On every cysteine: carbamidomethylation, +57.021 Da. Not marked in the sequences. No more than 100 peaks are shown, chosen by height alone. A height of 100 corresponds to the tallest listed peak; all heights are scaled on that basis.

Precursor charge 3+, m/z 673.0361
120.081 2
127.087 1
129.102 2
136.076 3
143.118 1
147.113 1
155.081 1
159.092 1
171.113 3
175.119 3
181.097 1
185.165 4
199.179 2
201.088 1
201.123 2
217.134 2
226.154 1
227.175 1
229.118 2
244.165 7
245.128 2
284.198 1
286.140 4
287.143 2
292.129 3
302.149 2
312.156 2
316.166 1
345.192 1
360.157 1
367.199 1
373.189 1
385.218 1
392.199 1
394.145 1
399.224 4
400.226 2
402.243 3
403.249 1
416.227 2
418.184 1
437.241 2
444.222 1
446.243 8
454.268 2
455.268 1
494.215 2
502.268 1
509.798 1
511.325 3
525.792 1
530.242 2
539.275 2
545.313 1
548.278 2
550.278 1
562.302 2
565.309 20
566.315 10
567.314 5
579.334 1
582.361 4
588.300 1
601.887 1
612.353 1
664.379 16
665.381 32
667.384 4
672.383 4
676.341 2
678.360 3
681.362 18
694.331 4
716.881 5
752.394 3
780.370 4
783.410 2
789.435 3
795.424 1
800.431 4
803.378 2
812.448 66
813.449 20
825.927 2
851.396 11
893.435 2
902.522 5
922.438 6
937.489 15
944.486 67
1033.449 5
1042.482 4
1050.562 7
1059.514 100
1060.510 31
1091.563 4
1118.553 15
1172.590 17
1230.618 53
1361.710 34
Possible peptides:
1. VIGPFAAPDVIHW(+31.99)APGLPK (confidence 0.90)
Calculated mass: 2016.0833 Da
Mass error: +1.6 ppm
Intensity explained: 16%
Bond coverage: 11 of 18
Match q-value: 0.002
Source protein: Acetyl-coenzyme A synthetase (PPAR00522_LOCUS11893, A0A6U0VSC6)
Position in protein: 608-626
Matched peaks: 120.081 immonium F, 129.102 y1-H2O+, 147.113 y1+, 159.092 immonium W, 185.165 a2+, 226.154 y2-H2O+, 244.165 y2+, 392.199 y7-NH3++, 511.325 y5+, 525.792 y9++, 582.361 y6+, 681.362 y12++, 716.881 y13++, 752.394 y14++, 783.410 y7-NH3+, 800.431 y7+, 825.927 y15++, 937.489 y8+, 1050.562 y9+, 1361.710 y12+

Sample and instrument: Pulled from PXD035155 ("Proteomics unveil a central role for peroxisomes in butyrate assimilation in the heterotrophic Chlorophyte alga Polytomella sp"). Organism: Polytomella sp. SAG 198.80. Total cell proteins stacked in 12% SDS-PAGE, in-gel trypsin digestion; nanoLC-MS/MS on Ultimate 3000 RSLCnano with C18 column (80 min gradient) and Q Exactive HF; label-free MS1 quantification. The sample: strain: SAG 198.80; material: cells; medium: HAP medium with acetate (1 gC/L); time: exponential growth phase. The peptides result from digestion with trypsin. MS used: Q Exactive HF.